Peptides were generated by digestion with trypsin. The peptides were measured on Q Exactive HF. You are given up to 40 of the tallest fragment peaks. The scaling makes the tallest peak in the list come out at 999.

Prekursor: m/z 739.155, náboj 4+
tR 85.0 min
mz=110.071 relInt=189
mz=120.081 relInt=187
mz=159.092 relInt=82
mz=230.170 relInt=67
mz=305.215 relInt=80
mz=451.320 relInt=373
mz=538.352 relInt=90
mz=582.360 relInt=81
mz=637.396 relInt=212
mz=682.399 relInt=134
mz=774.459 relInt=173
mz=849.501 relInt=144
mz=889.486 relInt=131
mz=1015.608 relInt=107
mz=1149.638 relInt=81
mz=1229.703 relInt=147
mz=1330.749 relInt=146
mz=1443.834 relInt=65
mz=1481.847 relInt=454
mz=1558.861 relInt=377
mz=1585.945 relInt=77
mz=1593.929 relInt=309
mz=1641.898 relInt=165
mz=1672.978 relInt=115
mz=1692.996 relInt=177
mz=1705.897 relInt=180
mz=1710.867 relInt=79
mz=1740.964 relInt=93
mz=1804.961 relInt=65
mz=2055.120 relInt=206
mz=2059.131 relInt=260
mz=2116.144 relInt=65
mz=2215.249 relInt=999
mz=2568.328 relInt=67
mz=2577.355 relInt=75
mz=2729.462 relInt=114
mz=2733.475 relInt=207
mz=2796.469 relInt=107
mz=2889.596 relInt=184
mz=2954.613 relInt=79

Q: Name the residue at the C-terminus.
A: Lysine [K].

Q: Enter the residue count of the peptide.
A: It has 16 residues.

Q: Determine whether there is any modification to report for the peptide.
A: Yes. Modification list: a TMTpro tag on the N-terminus, a TMTpro tag on K1, oxidation on M9 and a TMTpro tag on K16.

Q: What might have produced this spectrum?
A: (+304.21)-K(+304.21)YDVDTLDM(+15.99)VFLDHWK(+304.21) (confident, 99%)

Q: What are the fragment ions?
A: 451.320 is y1; 637.396 is y2; 774.459 is y3; 889.486 is y4; 1149.638 is y6; 1015.608 is b3; 1229.703 is b5; 1330.749 is b6; 1443.834 is b7; 1558.861 is b8; 1705.897 is b9; 1804.961 is b10; 1641.898 is b9-CH4SO; 1740.964 is b10-CH4SO; 2116.144 is b13-CH4SO; 110.071 is immonium H; 120.081 is immonium F; 159.092 is immonium W; 305.215 is tag ion

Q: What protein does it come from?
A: Catechol O-methyltransferase (Comt, P22734), residues 172 to 187.